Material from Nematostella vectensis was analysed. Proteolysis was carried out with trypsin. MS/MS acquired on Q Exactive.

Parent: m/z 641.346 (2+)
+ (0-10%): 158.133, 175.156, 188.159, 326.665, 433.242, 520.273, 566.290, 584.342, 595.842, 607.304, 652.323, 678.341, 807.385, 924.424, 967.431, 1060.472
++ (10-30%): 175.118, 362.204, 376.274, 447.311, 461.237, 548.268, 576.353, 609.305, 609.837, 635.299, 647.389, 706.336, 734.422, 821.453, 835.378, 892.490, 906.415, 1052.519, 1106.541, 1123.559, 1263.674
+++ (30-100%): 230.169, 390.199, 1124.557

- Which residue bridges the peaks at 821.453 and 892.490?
  They sit 71.037 apart, and that matches alanine (A) (residue mass 71.037).

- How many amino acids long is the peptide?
  Its length is 8 residues.

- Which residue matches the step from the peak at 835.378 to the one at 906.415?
  Taking the difference yields 71.037, in agreement with alanine (A), residue mass 71.037.

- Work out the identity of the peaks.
  230.169 -> whole tag, 362.204 -> a1, 376.274 -> y1, 390.199 -> b1, 433.242 -> a2, 447.311 -> y2, 461.237 -> b2, 520.273 -> a3, 548.268 -> b3, 576.353 -> y3, 607.304 -> a4, 635.299 -> b4, 647.389 -> y4, 678.341 -> a5, 706.336 -> b5, 734.422 -> y5, 807.385 -> a6, 821.453 -> y6, 835.378 -> b6, 892.490 -> y7, 906.415 -> b7

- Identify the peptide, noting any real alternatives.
  (tmt)-C(cam)ASSAEAK(tmt)
Confidence: confident

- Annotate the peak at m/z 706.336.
  m/z 706.336: b5, the first 5 residues (CASSA), charge 1+.

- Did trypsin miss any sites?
  None present.

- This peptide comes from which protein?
  Uncharacterized protein (NEMVEDRAFT_v1g242387, A7S2H2), residues 65 to 72.